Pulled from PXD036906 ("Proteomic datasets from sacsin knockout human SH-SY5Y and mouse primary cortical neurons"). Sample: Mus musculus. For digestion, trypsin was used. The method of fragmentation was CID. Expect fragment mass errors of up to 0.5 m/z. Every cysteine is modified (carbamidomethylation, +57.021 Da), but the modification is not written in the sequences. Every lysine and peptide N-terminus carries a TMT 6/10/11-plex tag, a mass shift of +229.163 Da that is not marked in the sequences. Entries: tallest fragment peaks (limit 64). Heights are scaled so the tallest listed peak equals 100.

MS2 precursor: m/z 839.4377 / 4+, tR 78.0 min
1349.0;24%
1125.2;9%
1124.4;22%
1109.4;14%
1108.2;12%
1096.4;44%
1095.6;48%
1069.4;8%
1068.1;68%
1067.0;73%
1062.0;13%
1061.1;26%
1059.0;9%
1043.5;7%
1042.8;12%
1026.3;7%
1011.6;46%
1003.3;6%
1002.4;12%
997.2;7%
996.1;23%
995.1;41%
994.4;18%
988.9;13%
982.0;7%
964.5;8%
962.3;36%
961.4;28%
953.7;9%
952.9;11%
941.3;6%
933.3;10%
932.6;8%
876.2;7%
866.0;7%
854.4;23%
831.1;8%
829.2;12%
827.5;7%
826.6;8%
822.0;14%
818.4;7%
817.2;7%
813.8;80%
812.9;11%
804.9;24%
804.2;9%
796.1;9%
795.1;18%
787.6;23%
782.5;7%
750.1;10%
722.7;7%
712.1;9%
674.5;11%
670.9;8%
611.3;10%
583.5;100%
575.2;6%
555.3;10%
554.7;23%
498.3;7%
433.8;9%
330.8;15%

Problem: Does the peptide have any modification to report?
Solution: No reportable modification.

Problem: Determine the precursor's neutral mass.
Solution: 3353.722 Da; that is (m/z − 1.00728) times 4.

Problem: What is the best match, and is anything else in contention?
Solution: YASEDAELLLVGNKLDCETDREISR
Confidence: very strong

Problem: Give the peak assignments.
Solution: 330.8 y5++, 498.3 b7++, 583.5 y9++, 674.5 y15+++, 750.1 y17+++, 787.6 y18+++, 854.4 y20+++, 876.2 y12++, 933.3 y13++, 961.4 y14++, 994.4 b22+++, 1061.1 b24+++, 1095.6 b16++, 1124.4 y17++

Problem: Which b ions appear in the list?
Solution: b7, b16, b22 and b24.